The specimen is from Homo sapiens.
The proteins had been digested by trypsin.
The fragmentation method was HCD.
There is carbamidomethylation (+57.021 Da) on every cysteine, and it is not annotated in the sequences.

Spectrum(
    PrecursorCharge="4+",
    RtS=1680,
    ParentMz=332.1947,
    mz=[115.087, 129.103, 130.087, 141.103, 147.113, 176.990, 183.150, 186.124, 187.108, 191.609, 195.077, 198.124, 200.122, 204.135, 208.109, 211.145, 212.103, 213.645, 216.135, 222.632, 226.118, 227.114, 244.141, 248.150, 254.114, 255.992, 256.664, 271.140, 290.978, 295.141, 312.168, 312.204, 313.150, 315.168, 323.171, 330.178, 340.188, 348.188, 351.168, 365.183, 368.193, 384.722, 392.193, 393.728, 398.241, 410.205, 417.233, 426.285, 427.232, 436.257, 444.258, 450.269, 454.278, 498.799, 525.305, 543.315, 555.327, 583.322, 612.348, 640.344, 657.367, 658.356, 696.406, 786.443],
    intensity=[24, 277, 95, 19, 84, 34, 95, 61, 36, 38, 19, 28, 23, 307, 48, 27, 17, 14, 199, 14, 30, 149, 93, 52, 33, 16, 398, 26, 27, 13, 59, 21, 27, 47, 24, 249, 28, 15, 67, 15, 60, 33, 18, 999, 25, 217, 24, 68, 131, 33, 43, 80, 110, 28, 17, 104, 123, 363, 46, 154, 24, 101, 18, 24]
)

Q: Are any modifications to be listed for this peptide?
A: No, nothing to report.

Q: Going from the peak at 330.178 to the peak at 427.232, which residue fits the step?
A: The observed gap, 97.054, agrees with the residue mass of proline (P), 97.053.

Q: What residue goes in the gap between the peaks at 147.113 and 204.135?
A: Difference 57.022, in line with glycine (G) (residue mass 57.021).

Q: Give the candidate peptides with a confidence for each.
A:
  SKNPISRPLEGK (0.99)

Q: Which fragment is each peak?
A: y7++ at 393.728; y2+ at 204.135; y1-H2O+ at 129.103; b3+ at 330.178; b4-NH3+ at 410.205; b2+ at 216.135; b4+ at 427.232; internal PISR at 454.278; y5+ at 543.315; internal PI-CO at 183.150; y1-NH3+ at 130.087; internal SR at 244.141; y1+ at 147.113; y8++ at 450.269; y2-H2O+ at 186.124; b3-H2O+ at 312.168; y3-H2O+ at 315.168; y2-NH3+ at 187.108; y7-H2O++ at 384.722; b2-H2O+ at 198.124; y9++ at 498.799; internal PLE at 340.188; b3-NH3+ at 313.150; internal PI at 211.145; y7+ at 786.443; y5-H2O+ at 525.305; internal NP at 212.103

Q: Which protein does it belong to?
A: Nucleolar protein 8 (NOL8, Q76FK4), residues 668 to 679.